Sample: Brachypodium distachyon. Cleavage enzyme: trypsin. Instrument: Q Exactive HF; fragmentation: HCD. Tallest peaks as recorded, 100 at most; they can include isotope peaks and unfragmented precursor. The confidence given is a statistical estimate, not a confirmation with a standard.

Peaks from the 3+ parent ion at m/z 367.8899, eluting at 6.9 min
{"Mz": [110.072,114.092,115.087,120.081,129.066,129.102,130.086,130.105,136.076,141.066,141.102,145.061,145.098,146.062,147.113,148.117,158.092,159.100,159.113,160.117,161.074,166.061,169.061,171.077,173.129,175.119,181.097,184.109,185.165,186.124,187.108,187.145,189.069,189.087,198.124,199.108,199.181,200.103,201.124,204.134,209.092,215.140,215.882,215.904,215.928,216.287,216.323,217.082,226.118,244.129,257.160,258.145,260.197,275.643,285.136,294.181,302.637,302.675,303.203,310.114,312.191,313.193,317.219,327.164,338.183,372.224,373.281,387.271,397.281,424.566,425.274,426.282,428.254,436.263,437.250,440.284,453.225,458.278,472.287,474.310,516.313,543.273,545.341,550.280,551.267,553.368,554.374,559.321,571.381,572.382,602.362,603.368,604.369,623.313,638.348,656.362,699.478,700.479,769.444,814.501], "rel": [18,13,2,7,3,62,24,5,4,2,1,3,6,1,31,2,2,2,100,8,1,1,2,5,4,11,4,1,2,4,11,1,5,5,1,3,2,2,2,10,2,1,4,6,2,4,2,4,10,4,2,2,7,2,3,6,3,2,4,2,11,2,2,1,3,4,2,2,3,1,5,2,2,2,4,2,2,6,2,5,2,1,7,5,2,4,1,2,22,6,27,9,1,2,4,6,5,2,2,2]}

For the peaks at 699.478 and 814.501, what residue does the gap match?
Measured gap 115.023 versus residue mass 115.027: a match to aspartate (D).

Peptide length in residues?
A total of 10 residues.

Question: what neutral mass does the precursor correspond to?
Taking the proton mass 1.00728 off the m/z and then multiplying by 3 gives 1100.648 Da.

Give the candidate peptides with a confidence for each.
SVTDKPTLIK 99%

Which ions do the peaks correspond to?
129.102 [y1-H2O], 130.086 [y1-NH3], 130.105 [y1-H2O 13C], 147.113 [y1], 148.117 [y1 13C], 159.113 [a2], 160.117 [a2 13C], 187.108 [b2], 187.145 [y3^2], 260.197 [y2], 294.181 [internal PTL-H2O], 312.191 [internal PTL], 313.193 [internal PTL 13C], 373.281 [y3], 425.274 [internal PTLI], 426.282 [internal PTLI 13C], 440.284 [internal KPTL], 458.278 [y8^2], 553.368 [y5-H2O], 554.374 [y5-H2O 13C], 571.381 [y5], 572.382 [y5 13C], 699.478 [y6], 700.479 [y6 13C], 814.501 [y7]

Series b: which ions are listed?
b2.

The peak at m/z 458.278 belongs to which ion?
m/z 458.278 is assigned as y8^2, that is, the last 8 residues (TDKPTLIK), charge 2+.

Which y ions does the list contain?
y1, y2, y3, y5, y6, y7 and y8.

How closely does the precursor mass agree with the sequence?
From the calculated m/z, 367.8887, an error of +3.4 ppm follows.